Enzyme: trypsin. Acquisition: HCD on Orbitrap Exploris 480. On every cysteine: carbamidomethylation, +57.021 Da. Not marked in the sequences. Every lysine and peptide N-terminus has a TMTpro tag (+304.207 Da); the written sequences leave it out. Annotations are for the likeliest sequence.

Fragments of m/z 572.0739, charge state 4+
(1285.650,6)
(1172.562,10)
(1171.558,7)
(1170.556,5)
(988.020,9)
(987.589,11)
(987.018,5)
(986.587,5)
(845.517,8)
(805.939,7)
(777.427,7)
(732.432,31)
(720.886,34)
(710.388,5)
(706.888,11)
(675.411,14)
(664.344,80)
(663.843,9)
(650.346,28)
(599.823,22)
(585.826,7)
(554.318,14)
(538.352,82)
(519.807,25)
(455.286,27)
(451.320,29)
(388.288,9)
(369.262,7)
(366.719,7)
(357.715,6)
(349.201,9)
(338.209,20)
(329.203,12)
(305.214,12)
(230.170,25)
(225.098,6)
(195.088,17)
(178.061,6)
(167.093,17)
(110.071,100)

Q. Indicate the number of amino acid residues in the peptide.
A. 12 residues.

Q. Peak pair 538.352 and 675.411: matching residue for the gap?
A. Spacing 137.059 -> histidine (H), residue mass 137.059.

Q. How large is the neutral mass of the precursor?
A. Take the m/z, subtract 1.00728, multiply what remains by 4, and you get 2284.266 Da.

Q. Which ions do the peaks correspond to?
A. y1 +K = 451.320 | y2 +S = 538.352 | y3 +H = 675.411 | y3^2+ = 338.209 | y4 +G = 732.432 | y4^2+ = 366.719 | y5 +L = 845.517 | b1^2+ +K = 369.262 | b3^2+ +GD = 455.286 | b4^2+ +E = 519.807 | b5^2+ +C = 599.823 | b6^2+ +E = 664.344 | b7^2+ +L = 720.886 | b8^2+ +L = 777.427 | b9^2+ +G = 805.939 | y3-18^2+ = 329.203 | y4-18^2+ = 357.715 | internal GH-28 = 167.093 | internal GH = 195.088 | internal HS = 225.098 | Imm-H = 110.071 | tag ion = 305.214

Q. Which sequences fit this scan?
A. KGDECELLGHSK, probability 0.99

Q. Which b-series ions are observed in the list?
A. b1, b3, b4, b5, b6, b7, b8 and b9.